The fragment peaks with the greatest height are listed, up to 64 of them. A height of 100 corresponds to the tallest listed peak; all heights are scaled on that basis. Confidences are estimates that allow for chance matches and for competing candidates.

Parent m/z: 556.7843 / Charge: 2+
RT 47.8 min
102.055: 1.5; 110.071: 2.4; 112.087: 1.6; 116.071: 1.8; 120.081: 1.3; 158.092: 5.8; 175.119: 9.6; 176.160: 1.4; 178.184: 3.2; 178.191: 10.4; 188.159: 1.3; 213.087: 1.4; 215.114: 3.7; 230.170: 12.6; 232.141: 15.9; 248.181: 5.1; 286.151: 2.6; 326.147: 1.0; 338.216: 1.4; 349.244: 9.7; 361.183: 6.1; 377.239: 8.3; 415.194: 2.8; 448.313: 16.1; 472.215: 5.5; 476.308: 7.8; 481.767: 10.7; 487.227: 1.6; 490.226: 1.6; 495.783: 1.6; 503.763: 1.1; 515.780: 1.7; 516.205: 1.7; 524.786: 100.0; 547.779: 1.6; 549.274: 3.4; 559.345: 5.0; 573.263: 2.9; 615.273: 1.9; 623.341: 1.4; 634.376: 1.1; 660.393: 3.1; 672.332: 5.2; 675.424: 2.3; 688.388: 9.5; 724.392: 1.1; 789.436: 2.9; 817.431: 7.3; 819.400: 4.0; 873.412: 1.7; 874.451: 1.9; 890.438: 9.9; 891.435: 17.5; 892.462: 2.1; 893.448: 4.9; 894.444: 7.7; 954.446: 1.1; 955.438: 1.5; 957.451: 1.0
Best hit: (+229.16)-FVM(+15.99)EEGR [confident, 99%]
Elemental formula: C45[13C]4H78N11[15N]O15S
Theoretical neutral mass: 1111.5535 Da
Protein match: Fructose-1,6-bisphosphatase 1 (FBP1, P09467)
Species: Homo sapiens
Measured neutral mass: 1111.554 Da
Order not shown by the fragments: none
Peak annotations:
102.055: 1.5 "imm. E"; 110.071: 2.4 "none"; 112.087: 1.6 "imm. R-NH3"; 116.071: 1.8 "none"; 120.081: 1.3 "imm. F"; 158.092: 5.8 "y1-NH3"; 175.119: 9.6 "y1"; 176.160: 1.4 "none"; 178.184: 3.2 "none"; 178.191: 10.4 "none"; 188.159: 1.3 "none"; 213.087: 1.4 "none"; 215.114: 3.7 "y2-NH3"; 230.170: 12.6 "intact tag"; 232.141: 15.9 "y2"; 248.181: 5.1 "none"; 286.151: 2.6 "none"; 326.147: 1.0 "none"; 338.216: 1.4 "none"; 349.244: 9.7 "a1"; 361.183: 6.1 "y3"; 377.239: 8.3 "b1"; 415.194: 2.8 "none"; 448.313: 16.1 "a2"; 472.215: 5.5 "y4-H2O"; 476.308: 7.8 "b2"; 481.767: 10.7 "none"; 487.227: 1.6 "none"; 490.226: 1.6 "y4"; 495.783: 1.6 "none"; 503.763: 1.1 "none"; 515.780: 1.7 "none"; 516.205: 1.7 "none"; 524.786: 100.0 "prec-CH4SO++"; 547.779: 1.6 "prec-H2O++"; 549.274: 3.4 "none"; 559.345: 5.0 "b3-CH4SO"; 573.263: 2.9 "y5-CH4SO"; 615.273: 1.9 "none"; 623.341: 1.4 "b3"; 634.376: 1.1 "none"; 660.393: 3.1 "none"; 672.332: 5.2 "y6-CH4SO"; 675.424: 2.3 "none"; 688.388: 9.5 "b4-CH4SO"; 724.392: 1.1 "none"; 789.436: 2.9 "none"; 817.431: 7.3 "b5-CH4SO"; 819.400: 4.0 "none"; 873.412: 1.7 "none"; 874.451: 1.9 "b6-CH4SO"; 890.438: 9.9 "none"; 891.435: 17.5 "none"; 892.462: 2.1 "none"; 893.448: 4.9 "none"; 894.444: 7.7 "none"; 954.446: 1.1 "none"; 955.438: 1.5 "none"; 957.451: 1.0 "none"

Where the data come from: The sample was prepared from Homo sapiens. Digestion protease: trypsin. Setup: Q Exactive, HCD.